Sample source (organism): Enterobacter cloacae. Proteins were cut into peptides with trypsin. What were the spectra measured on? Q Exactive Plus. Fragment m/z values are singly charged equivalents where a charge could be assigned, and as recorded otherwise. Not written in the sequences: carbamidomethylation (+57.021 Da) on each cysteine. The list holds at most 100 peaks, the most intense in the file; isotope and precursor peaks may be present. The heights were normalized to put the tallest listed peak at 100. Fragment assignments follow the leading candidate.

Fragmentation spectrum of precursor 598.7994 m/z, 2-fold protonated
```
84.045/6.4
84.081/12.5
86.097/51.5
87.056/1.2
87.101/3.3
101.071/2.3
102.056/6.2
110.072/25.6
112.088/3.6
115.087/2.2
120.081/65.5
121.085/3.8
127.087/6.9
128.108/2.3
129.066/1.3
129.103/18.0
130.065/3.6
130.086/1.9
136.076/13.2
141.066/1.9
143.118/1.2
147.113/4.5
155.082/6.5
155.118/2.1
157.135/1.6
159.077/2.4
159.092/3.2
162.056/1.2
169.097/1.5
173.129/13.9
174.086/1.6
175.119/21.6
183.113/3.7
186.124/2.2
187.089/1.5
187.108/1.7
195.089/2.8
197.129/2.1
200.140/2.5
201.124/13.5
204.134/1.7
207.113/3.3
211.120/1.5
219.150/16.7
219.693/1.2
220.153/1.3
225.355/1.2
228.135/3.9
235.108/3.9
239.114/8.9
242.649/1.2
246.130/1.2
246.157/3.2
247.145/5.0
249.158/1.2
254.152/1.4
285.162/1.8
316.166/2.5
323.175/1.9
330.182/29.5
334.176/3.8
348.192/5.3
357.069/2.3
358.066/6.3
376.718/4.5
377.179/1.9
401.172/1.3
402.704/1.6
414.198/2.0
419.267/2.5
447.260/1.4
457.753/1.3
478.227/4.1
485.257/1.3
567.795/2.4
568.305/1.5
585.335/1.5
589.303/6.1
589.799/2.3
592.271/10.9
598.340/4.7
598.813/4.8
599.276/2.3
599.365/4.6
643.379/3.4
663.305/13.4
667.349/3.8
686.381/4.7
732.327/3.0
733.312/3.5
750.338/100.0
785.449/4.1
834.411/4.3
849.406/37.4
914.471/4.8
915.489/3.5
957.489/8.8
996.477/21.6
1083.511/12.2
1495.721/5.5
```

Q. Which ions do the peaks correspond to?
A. 175.119: y1+; 377.179: y3+; 478.227: y4+; 592.271: y5+; 663.305: y6+; 750.338: y7+; 849.406: y8+; 996.477: y9+; 1083.511: y10+; 201.124: b2+; 348.192: b3+; 447.260: b4+; 732.327: y7-H2O+; 733.312: y7-NH3+; 183.113: b2-H2O+; 330.182: b3-H2O+; 173.129: a2+; 419.267: a4+; 141.066: internal SA-H2O; 159.077: internal SA; 169.097: internal VS-H2O; 187.108: internal VS; 207.113: internal SF-CO; 219.150: internal FV-CO; 235.108: internal SF; 247.145: internal FV; 316.166: internal SFV-H2O; 334.176: internal SFV; 86.097: imm. L/I; 87.056: imm. N; 112.088: imm. R-NH3; 120.081: imm. F; 87.101: imm. L/I isotope; 121.085: imm. F isotope; 220.153: internal FV-CO isotope

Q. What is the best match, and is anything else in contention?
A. LSFVSANTSDR
Conf.: 0.99

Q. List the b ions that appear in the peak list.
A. b2, b3 and b4.

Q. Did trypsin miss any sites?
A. No.